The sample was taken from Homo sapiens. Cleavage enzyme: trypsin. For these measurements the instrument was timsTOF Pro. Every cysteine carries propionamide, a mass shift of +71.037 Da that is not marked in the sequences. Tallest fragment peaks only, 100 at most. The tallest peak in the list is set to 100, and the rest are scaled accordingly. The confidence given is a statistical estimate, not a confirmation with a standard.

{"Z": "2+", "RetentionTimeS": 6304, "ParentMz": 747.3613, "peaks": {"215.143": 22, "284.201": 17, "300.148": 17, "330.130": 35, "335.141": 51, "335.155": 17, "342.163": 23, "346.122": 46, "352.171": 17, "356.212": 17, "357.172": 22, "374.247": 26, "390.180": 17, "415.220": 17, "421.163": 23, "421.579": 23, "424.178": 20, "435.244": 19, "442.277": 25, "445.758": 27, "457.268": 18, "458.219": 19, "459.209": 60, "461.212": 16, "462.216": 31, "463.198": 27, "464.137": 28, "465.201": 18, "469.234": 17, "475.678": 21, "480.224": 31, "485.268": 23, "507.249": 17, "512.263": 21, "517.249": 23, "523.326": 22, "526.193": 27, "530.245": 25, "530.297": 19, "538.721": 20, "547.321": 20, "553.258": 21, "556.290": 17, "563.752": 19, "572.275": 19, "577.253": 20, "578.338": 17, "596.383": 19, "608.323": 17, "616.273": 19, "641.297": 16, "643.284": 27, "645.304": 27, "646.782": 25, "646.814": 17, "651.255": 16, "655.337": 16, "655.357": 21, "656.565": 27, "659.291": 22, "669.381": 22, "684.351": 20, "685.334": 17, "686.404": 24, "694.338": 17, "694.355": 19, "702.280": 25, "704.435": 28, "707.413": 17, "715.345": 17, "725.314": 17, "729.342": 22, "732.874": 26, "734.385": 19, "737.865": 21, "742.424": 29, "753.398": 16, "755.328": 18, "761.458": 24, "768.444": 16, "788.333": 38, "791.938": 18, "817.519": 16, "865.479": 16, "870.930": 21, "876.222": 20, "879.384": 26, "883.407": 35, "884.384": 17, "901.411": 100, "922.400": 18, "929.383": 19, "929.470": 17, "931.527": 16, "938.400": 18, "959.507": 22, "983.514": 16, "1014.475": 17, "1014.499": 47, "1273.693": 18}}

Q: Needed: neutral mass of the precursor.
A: M = (m/z − 1.00728) × 2 = 1492.708 Da.

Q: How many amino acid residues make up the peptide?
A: 12 residues in total.

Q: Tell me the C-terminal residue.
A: F, that is, phenylalanine.

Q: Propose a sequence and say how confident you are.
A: DTELAEELLQWF, probability 0.99

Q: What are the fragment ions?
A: 346.12 [b3], 352.17 [y2], 459.21 [b4], 462.22 [y3-H2O], 463.20 [y3-NH3], 480.22 [y3], 530.25 [b5], 659.29 [b6], 788.33 [b7], 883.41 [b8-H2O], 901.41 [b8], 1014.50 [b9]

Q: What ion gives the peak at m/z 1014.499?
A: m/z 1014.499 is due to b9, that is, the first 9 residues (DTELAEELL), charge 1+.